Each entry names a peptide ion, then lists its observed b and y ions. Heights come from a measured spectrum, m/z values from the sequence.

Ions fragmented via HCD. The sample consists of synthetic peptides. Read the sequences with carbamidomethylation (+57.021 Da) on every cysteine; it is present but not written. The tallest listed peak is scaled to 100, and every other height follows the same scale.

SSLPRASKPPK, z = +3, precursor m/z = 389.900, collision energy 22
mass 147.1128; rel_int 2; assignment y1
mass 175.0713; rel_int 19; assignment b2
mass 244.1656; rel_int 1; assignment y2
mass 341.2183; rel_int 7; assignment y3
mass 392.2454; rel_int 1; assignment y7++
mass 440.7718; rel_int 99; assignment y8++
mass 497.3138; rel_int 100; assignment y9++
mass 511.2931; rel_int 2; assignment b10++
mass 540.8298; rel_int 60; assignment y10++

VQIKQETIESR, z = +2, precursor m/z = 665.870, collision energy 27
mass 175.1190; rel_int 7; assignment y1
mass 228.1343; rel_int 100; assignment b2
mass 262.1510; rel_int 31; assignment y2
mass 341.2183; rel_int 23; assignment b3
mass 391.1936; rel_int 9; assignment y3
mass 469.3133; rel_int 3; assignment b4
mass 495.7644; rel_int 27; assignment y8++
mass 504.2776; rel_int 6; assignment y4
mass 552.3064; rel_int 57; assignment y9++
mass 597.3719; rel_int 11; assignment b5
mass 605.3253; rel_int 18; assignment y5
mass 616.3357; rel_int 22; assignment y10++
mass 726.4145; rel_int 6; assignment b6
mass 734.3679; rel_int 31; assignment y6
mass 827.4622; rel_int 1; assignment b7
mass 862.4265; rel_int 76; assignment y7
mass 940.5462; rel_int 2; assignment b8
mass 990.5214; rel_int 60; assignment y8
mass 1069.5887; rel_int 7; assignment b9
mass 1103.6055; rel_int 52; assignment y9

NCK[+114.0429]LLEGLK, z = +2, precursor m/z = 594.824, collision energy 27
mass 147.1128; rel_int 34; assignment y1
mass 260.1969; rel_int 5; assignment y2
mass 275.0808; rel_int 24; assignment b2
mass 317.2183; rel_int 30; assignment y3
mass 446.2609; rel_int 25; assignment y4
mass 457.7871; rel_int 5; assignment y7++
mass 517.2188; rel_int 13; assignment b3
mass 537.8024; rel_int 100; assignment y8++
mass 559.3450; rel_int 33; assignment y5
mass 630.3028; rel_int 7; assignment b4
mass 672.4291; rel_int 54; assignment y6
mass 743.3868; rel_int 10; assignment b5
mass 872.4294; rel_int 11; assignment b6
mass 914.5670; rel_int 49; assignment y7
mass 1042.5350; rel_int 12; assignment b8
mass 1074.5975; rel_int 5; assignment y8

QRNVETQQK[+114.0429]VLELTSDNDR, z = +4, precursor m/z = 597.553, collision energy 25
mass 175.1190; rel_int 10; assignment y1
mass 303.6275; rel_int 12; assignment y5++
mass 354.1514; rel_int 19; assignment y6++
mass 364.6879; rel_int 5; assignment b6++
mass 404.1888; rel_int 11; assignment y3
mass 428.7172; rel_int 7; assignment b7++
mass 492.7465; rel_int 7; assignment b8++
mass 498.2783; rel_int 10; assignment b4
mass 519.2158; rel_int 29; assignment y4
mass 531.7567; rel_int 8; assignment y9++
mass 606.2478; rel_int 100; assignment y5
mass 613.8154; rel_int 12; assignment b9++
mass 627.3209; rel_int 22; assignment b5
mass 663.3497; rel_int 24; assignment b10++
mass 707.2955; rel_int 93; assignment y6
mass 719.8917; rel_int 25; assignment b11++
mass 728.3686; rel_int 20; assignment b6
mass 766.3892; rel_int 13; assignment y12++
mass 784.4130; rel_int 72; assignment b12++
mass 820.3795; rel_int 27; assignment y7
mass 840.9550; rel_int 19; assignment b13++
mass 856.4272; rel_int 10; assignment b7
mass 949.4221; rel_int 13; assignment y8
mass 984.4857; rel_int 11; assignment b8
mass 1062.5062; rel_int 7; assignment y9

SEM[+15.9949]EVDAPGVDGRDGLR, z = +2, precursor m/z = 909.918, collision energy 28
mass 345.2245; rel_int 21; assignment y3
mass 556.7940; rel_int 100; assignment y11++
mass 673.3740; rel_int 21; assignment y6
mass 707.2552; rel_int 7; assignment b6
mass 801.8807; rel_int 7; assignment y15++
mass 1112.5807; rel_int 14; assignment y11
mass 1474.6115; rel_int 7; assignment b14

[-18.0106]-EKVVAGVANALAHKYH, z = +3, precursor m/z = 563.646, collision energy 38
mass 156.0768; rel_int 72; assignment y1
mass 240.1343; rel_int 100; assignment b2
mass 292.6506; rel_int 9; assignment y4++
mass 319.1401; rel_int 33; assignment y2
mass 328.1692; rel_int 6; assignment y5++
mass 339.2027; rel_int 100; assignment b3
mass 384.7112; rel_int 5; assignment y6++
mass 420.2298; rel_int 6; assignment y7++
mass 438.2711; rel_int 18; assignment b4
mass 447.2350; rel_int 28; assignment y3
mass 461.2613; rel_int 2; assignment b10++
mass 477.2512; rel_int 10; assignment y8++
mass 509.3082; rel_int 6; assignment b5
mass 512.7698; rel_int 16; assignment y9++
mass 562.3040; rel_int 4; assignment y10++
mass 566.3297; rel_int 9; assignment b6
mass 584.2939; rel_int 25; assignment y4
mass 590.8147; rel_int 13; assignment y11++
mass 626.3333; rel_int 12; assignment y12++
mass 655.3311; rel_int 34; assignment y5
mass 665.3981; rel_int 10; assignment b7
mass 675.8675; rel_int 3; assignment y13++
mass 736.4352; rel_int 5; assignment b8
mass 768.4152; rel_int 19; assignment y6
mass 839.4523; rel_int 12; assignment y7
mass 850.4781; rel_int 7; assignment b9
mass 921.5153; rel_int 3; assignment b10
mass 953.4952; rel_int 12; assignment y8
mass 1024.5323; rel_int 16; assignment y9
mass 1180.6222; rel_int 3; assignment y11
mass 1251.6593; rel_int 4; assignment y12

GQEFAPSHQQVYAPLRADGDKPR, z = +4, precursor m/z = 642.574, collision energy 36
mass 175.1190; rel_int 18; assignment y1
mass 186.0873; rel_int 85; assignment b2
mass 272.1717; rel_int 8; assignment y2
mass 315.1299; rel_int 23; assignment b3
mass 400.2667; rel_int 100; assignment y3
mass 514.2858; rel_int 5; assignment y9++
mass 562.8122; rel_int 25; assignment y10++
mass 572.3151; rel_int 34; assignment y5
mass 598.3307; rel_int 19; assignment y11++
mass 617.6589; rel_int 53; assignment y16+++
mass 646.6696; rel_int 18; assignment y17+++
mass 679.0204; rel_int 78; assignment y18+++
mass 679.8624; rel_int 59; assignment y12++
mass 702.6995; rel_int 43; assignment y19+++
mass 729.3966; rel_int 27; assignment y13++
mass 751.7223; rel_int 6; assignment y20+++
mass 758.3792; rel_int 9; assignment y7
mass 793.4259; rel_int 60; assignment y14++
mass 794.7365; rel_int 8; assignment y21+++
mass 857.4552; rel_int 65; assignment y15++
mass 925.9846; rel_int 12; assignment y16++
mass 969.5007; rel_int 24; assignment y17++
mass 982.4377; rel_int 4; assignment b9
mass 1018.0270; rel_int 34; assignment y18++
mass 1053.5457; rel_int 7; assignment y19++

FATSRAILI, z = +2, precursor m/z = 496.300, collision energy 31
mass 132.1019; rel_int 34; assignment y1
mass 219.1128; rel_int 33; assignment b2
mass 245.1860; rel_int 40; assignment y2
mass 317.6690; rel_int 8; assignment b6++
mass 320.1605; rel_int 3; assignment b3
mass 374.2110; rel_int 8; assignment b7++
mass 430.7531; rel_int 4; assignment b8++
mass 563.2936; rel_int 5; assignment b5
mass 585.4083; rel_int 3; assignment y5
mass 634.3307; rel_int 21; assignment b6
mass 672.4403; rel_int 14; assignment y6
mass 747.4148; rel_int 80; assignment b7
mass 773.4880; rel_int 100; assignment y7
mass 844.5251; rel_int 34; assignment y8
mass 860.4988; rel_int 51; assignment b8

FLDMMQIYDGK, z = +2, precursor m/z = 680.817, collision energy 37
mass 147.1128; rel_int 16; assignment y1
mass 204.1343; rel_int 83; assignment y2
mass 261.1598; rel_int 47; assignment b2
mass 319.1612; rel_int 63; assignment y3
mass 376.1867; rel_int 82; assignment b3
mass 482.2245; rel_int 100; assignment y4
mass 595.3086; rel_int 43; assignment y5
mass 723.3672; rel_int 16; assignment y6
mass 854.4077; rel_int 33; assignment y7
mass 985.4482; rel_int 18; assignment y8
mass 1100.4751; rel_int 38; assignment y9
mass 1213.5592; rel_int 6; assignment y10

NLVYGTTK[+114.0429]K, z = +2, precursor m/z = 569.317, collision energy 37
mass 147.1128; rel_int 5; assignment y1
mass 228.1343; rel_int 86; assignment b2
mass 327.2027; rel_int 51; assignment b3
mass 389.2507; rel_int 47; assignment y2
mass 406.2191; rel_int 2; assignment y6++
mass 490.2984; rel_int 26; assignment y3
mass 591.3461; rel_int 20; assignment y4
mass 648.3675; rel_int 55; assignment y5
mass 749.3828; rel_int 2; assignment b7
mass 811.4308; rel_int 100; assignment y6
mass 910.4993; rel_int 44; assignment y7
mass 1023.5833; rel_int 1; assignment y8

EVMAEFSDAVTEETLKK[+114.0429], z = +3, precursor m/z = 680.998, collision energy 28
mass 229.1183; rel_int 44; assignment b2
mass 261.1557; rel_int 29; assignment y1
mass 360.1588; rel_int 10; assignment b3
mass 389.2507; rel_int 32; assignment y2
mass 431.1959; rel_int 6; assignment b4
mass 481.7613; rel_int 11; assignment y7++
mass 502.3347; rel_int 19; assignment y3
mass 531.2955; rel_int 3; assignment y8++
mass 560.2385; rel_int 7; assignment b5
mass 603.3824; rel_int 33; assignment y4
mass 624.3275; rel_int 5; assignment y10++
mass 667.8436; rel_int 11; assignment y11++
mass 707.3069; rel_int 5; assignment b6
mass 732.4250; rel_int 42; assignment y5
mass 741.3777; rel_int 31; assignment y12++
mass 794.3389; rel_int 1; assignment b7
mass 805.8990; rel_int 22; assignment y13++
mass 841.4176; rel_int 27; assignment y14++
mass 861.4677; rel_int 39; assignment y6
mass 906.9379; rel_int 25; assignment y15++
mass 909.3658; rel_int 8; assignment b8
mass 962.5153; rel_int 100; assignment y7
mass 980.4030; rel_int 13; assignment b9
mass 1061.5837; rel_int 22; assignment y8
mass 1079.4714; rel_int 4; assignment b10
mass 1132.6208; rel_int 10; assignment y9
mass 1247.6478; rel_int 10; assignment y10
mass 1334.6798; rel_int 11; assignment y11
mass 1481.7482; rel_int 4; assignment y12

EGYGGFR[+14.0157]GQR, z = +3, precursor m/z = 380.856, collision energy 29
mass 175.1190; rel_int 5; assignment y1
mass 265.6615; rel_int 1; assignment y4++
mass 339.1957; rel_int 3; assignment y5++
mass 360.1990; rel_int 6; assignment y3
mass 367.7065; rel_int 20; assignment y6++
mass 396.2172; rel_int 100; assignment y7++
mass 477.7488; rel_int 17; assignment y8++
mass 506.2596; rel_int 10; assignment y9++

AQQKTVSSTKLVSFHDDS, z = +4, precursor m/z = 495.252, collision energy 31
mass 106.0499; rel_int 30; assignment y1
mass 200.1030; rel_int 55; assignment b2
mass 221.0768; rel_int 7; assignment y2
mass 279.1557; rel_int 5; assignment b5++
mass 328.1616; rel_int 12; assignment b3
mass 336.1038; rel_int 4; assignment y3
mass 354.1352; rel_int 2; assignment y6++
mass 403.6694; rel_int 2; assignment y7++
mass 456.2565; rel_int 17; assignment b4
mass 473.1627; rel_int 45; assignment y4
mass 524.2589; rel_int 16; assignment y9++
mass 550.9493; rel_int 8; assignment y15+++
mass 557.3042; rel_int 53; assignment b5
mass 574.7828; rel_int 12; assignment y10++
mass 586.8353; rel_int 4; assignment b11++
mass 593.6355; rel_int 11; assignment y16+++
mass 618.2988; rel_int 33; assignment y11++
mass 620.2311; rel_int 17; assignment y5
mass 636.3217; rel_int 4; assignment y17+++
mass 656.3726; rel_int 7; assignment b6
mass 661.8148; rel_int 100; assignment y12++
mass 707.2631; rel_int 66; assignment y6
mass 711.3490; rel_int 16; assignment y13++
mass 761.8728; rel_int 19; assignment y14++
mass 806.3315; rel_int 47; assignment y7
mass 825.9203; rel_int 4; assignment y15++
mass 919.4156; rel_int 34; assignment y8
mass 1047.5105; rel_int 5; assignment y9